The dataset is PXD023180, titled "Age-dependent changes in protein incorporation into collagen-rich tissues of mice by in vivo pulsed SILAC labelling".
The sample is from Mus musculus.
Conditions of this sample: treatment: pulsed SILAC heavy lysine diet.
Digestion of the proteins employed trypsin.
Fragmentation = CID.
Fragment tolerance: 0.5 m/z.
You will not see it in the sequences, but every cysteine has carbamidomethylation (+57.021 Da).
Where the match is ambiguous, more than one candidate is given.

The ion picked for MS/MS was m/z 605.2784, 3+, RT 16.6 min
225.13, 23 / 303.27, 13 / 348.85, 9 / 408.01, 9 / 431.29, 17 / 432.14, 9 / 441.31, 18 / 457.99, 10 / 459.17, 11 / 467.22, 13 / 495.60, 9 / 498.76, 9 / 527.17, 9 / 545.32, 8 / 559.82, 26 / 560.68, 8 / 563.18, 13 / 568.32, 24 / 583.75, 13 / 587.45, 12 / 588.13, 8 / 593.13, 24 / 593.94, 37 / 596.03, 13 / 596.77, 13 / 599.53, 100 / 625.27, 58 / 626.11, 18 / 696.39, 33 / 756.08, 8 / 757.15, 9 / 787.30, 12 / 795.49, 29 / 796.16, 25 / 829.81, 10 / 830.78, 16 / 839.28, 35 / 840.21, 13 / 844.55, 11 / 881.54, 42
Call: HSGSGHGQGQGQAGHQQR
Chance of being right: 99%
Close rivals: none found
Modifications: none | Molecular formula: C70H108N32O26 | Precursor mass error: +1.2 ppm | Bond coverage: 9 of 17 | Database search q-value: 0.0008 | Protein match: Filaggrin family member 2 (Flg2, A0AAA9WWH7)
Peaks accounted for: {"303.27": "y2", "431.29": "y3", "568.32": "y4", "625.27": "y5", "696.39": "y6", "348.85": "y6^2", "881.54": "y8", "441.31": "y8^2", "795.49": "y16^2", "839.28": "y17^2", "225.13": "b2", "563.18": "b6", "467.22": "b10^2", "545.32": "b6-H2O", "559.82": "b12^2 or y17^3", "599.53": "parent-H2O^3", "626.11": "y5 isotope"}